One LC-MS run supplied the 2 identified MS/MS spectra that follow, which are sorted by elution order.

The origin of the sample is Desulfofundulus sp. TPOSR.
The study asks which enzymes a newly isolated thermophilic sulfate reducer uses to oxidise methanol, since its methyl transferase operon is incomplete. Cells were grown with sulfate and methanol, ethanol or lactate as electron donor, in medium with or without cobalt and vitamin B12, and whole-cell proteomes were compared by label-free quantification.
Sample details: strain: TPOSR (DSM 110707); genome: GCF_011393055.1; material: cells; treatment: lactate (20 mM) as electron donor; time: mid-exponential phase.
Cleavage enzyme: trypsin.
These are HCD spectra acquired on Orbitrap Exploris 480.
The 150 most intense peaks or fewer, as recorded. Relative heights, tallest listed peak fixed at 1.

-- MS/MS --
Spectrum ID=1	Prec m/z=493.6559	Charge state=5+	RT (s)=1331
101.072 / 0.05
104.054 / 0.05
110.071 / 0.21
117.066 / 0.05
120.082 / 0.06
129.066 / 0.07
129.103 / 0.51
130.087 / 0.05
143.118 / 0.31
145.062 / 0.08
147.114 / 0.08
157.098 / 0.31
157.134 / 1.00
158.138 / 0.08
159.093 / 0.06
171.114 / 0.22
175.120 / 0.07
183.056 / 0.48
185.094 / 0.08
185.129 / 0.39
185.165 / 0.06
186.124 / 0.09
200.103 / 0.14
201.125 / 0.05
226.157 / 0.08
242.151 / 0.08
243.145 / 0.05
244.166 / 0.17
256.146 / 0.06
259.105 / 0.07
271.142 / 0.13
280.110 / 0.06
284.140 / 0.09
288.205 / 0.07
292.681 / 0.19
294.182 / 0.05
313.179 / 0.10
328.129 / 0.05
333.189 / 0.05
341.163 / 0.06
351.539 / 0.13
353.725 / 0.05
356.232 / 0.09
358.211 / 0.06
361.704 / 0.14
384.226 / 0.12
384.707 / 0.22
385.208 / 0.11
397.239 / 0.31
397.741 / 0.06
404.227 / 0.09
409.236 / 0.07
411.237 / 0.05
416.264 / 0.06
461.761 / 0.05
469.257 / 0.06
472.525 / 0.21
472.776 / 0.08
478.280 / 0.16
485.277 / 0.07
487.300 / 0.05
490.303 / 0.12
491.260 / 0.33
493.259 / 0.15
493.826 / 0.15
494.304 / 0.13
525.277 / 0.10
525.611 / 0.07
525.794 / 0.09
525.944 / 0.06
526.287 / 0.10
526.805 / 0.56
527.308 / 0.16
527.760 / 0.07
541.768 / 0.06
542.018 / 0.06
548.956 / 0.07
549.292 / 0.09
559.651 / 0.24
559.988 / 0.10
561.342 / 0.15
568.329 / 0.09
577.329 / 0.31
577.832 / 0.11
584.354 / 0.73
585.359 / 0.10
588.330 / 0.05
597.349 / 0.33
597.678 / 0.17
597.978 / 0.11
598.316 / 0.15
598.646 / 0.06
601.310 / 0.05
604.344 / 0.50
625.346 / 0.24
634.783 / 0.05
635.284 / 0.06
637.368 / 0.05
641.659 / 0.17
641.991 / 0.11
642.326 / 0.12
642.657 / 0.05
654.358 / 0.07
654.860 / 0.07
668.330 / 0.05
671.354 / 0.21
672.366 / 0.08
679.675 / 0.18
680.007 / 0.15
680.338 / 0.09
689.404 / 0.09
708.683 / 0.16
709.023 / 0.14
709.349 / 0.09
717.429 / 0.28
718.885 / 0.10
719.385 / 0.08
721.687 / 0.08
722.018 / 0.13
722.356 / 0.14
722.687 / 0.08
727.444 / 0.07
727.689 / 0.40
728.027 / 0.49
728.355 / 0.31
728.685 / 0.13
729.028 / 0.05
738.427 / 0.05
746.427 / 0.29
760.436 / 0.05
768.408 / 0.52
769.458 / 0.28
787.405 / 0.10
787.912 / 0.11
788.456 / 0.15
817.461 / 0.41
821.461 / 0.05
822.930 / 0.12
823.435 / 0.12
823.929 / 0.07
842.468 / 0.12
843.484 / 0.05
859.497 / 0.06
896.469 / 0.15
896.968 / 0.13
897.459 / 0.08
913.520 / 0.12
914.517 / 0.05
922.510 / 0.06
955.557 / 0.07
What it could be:
1. AIVGSNMFAHESGIHADGALKNPK - very strong
Mods: none
Cleavages seen: 17 of 23
Labelled peaks:
157.134: a2
129.103: y1-18
728.027: y21^3 13C
727.689: y21^3
185.129: b2
728.355: y21^3 13C2
110.071: imm(H)
679.675: y19^3
244.166: y2
641.659: y18^3
708.683: y20^3
680.007: y19^3 13C
896.469: y17^2
598.316: y17^3 13C
709.023: y20^3 13C
728.685: y21^3 13C3
896.968: y17^2 13C
823.435: y16^2 13C
842.468: y8
822.930: y16^2
913.520: y9
642.326: y18^3 13C2
787.912: y15^2 13C
597.978: y17^3
641.991: y18^3 13C
718.885: y14^2
787.405: y15^2
525.277: y15^3
525.794: y10^2
680.338: y19^3 13C2
549.292: y16^3 13C
356.232: int LKN
147.114: y1
242.151: int GAL
226.157: y2-18
719.385: y14^2 13C
158.138: a2 13C
654.358: y13^2
259.105: int GSN
654.860: y13^2 13C
548.956: y16^3
823.929: y16^2 13C2
525.611: y15^3 13C
727.444: y7
525.944: y15^3 13C2
358.211: y3
598.646: y17^3 13C2
120.082: imm(F)
104.054: imm(M)
130.087: y1-17
914.517: y9 13C
642.657: y18^3 13C3
Probable co-eluting peptide: GAAALLSAASR [z=2] - b2 129.066, y1 175.120, b3 200.103, b4 271.142, y3 333.189, b5 384.226, y4 404.227, y5 491.260, y6 604.344, y7 717.429

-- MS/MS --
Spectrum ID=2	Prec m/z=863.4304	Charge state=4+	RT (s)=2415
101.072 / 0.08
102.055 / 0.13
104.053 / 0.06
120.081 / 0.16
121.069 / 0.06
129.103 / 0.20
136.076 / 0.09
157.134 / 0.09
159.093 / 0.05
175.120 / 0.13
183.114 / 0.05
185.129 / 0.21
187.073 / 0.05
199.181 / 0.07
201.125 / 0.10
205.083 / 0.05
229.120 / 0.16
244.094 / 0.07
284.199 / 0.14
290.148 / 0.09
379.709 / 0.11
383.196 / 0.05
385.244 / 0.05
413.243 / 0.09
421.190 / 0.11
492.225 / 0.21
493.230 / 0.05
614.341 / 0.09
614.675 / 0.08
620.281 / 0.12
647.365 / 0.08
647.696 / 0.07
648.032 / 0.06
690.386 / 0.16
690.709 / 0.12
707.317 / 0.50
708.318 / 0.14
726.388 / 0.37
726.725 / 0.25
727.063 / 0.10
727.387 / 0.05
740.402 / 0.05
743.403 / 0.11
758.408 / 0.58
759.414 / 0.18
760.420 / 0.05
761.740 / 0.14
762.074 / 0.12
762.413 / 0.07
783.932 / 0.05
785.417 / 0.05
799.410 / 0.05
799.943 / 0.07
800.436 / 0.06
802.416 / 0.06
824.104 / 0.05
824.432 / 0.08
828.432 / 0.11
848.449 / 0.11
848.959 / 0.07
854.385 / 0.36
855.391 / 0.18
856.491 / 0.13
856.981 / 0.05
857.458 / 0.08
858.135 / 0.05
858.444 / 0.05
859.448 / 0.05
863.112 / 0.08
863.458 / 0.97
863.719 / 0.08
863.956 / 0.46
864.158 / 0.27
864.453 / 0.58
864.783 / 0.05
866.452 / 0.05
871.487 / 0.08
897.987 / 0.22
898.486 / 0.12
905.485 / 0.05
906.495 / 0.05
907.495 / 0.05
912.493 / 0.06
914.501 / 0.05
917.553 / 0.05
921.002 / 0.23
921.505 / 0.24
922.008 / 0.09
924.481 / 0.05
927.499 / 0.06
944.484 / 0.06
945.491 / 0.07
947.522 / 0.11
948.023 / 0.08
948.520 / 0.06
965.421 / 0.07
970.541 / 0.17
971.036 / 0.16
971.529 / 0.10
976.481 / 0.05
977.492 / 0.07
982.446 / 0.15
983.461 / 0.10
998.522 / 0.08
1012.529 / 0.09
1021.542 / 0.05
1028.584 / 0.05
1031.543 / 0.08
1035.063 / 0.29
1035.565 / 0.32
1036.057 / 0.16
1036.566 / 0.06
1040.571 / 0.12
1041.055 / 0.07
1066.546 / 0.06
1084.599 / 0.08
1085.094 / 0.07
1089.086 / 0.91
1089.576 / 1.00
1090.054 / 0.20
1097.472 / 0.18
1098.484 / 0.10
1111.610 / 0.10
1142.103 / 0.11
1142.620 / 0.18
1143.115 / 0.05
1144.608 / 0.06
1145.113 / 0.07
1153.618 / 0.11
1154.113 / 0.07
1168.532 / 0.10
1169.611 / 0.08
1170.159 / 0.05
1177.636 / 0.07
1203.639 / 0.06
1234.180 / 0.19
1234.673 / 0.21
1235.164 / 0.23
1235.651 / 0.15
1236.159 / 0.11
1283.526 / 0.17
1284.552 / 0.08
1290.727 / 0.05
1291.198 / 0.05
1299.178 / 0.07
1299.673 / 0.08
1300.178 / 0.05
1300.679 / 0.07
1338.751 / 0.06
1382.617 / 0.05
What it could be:
1. MKANAERIEKNTVLLEVEVDADQFSQAMDR - very strong
Mods: none
Cleavages seen: 18 of 29
Labelled peaks:
707.317: y6
854.385: y7
1035.565: b18^2 13C
1035.063: b18^2
921.505: b16^2 13C
921.002: b16^2
492.225: y4
855.391: y7 13C
1097.472: y9
970.541: b17^2
1283.526: y11
971.036: b17^2 13C
1036.057: b18^2 13C2
120.081: imm(F)
690.386: b18^3
982.446: y8
708.318: y6 13C
761.740: b20^3
102.055: imm(E)
175.120: y1
856.491: b15^2
762.074: b20^3 13C
620.281: y5
1142.103: b20^2
743.403: b13^2
421.190: y3
1153.618: b10-18
1098.484: y9 13C
971.529: b17^2 13C2
983.461: y17^2
290.148: y2
922.008: b16^2 13C2
614.341: b16^3
101.072: imm(Q)
1299.673: b23^2 13C
647.365: b17^3
1084.599: b19^2
614.675: b16^3 13C
1300.679: b23^2 13C3
799.943: b14^2
965.421: y8-17
647.696: b17^3 13C
1299.178: b23^2
762.413: b20^3 13C2
1177.636: b21^2
1085.094: b19^2 13C
104.053: imm(M)
648.032: b17^3 13C2
912.493: b16-17^2
1036.566: b18^2 13C3
944.484: b25^3
785.417: b21^3
1300.178: b23^2 13C2
914.501: b8
493.230: y4 13C
866.452: b23^3
1382.617: y12